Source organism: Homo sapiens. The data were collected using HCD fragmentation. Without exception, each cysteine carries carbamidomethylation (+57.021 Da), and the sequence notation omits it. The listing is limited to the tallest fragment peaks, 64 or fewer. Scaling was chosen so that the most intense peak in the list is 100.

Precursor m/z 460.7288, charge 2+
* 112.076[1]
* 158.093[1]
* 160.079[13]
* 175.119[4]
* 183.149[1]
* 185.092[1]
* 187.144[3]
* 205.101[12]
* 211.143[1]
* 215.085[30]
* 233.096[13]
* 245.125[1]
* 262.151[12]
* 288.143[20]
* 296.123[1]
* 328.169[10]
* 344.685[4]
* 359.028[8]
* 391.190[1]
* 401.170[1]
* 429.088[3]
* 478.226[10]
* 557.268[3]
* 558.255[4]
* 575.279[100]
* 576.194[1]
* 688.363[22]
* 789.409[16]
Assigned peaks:
175.119 y1 +R
262.151 y2 +S
391.190 y3 +E
478.226 y4 +S
575.279 y5 +P
288.143 y5^2
688.363 y6 +L
344.685 y6^2
789.409 y7 +T
233.096 b2 +MT
158.093 y1-NH3
245.125 y2-NH3
557.268 y5-H2O
558.255 y5-NH3
215.085 b2-H2O
328.169 b3-H2O
205.101 a2
183.149 internal-LP-CO
185.092 internal-PS
211.143 internal-LP
401.170 internal-PSES
Best candidate: MTLPSESR
Probability correct: 99%
Next best: n/a
PTMs: none
Elemental formula: C37H65N11O14S
Calculated monoisotopic mass: 919.4433 Da
Mass error: -0.3 ppm
Share of listed intensity explained: 90%
Backbone bonds with an ion: 7 of 7
Organism: Homo sapiens
Neutral mass: 919.443 Da
Residues the ladder does not order: none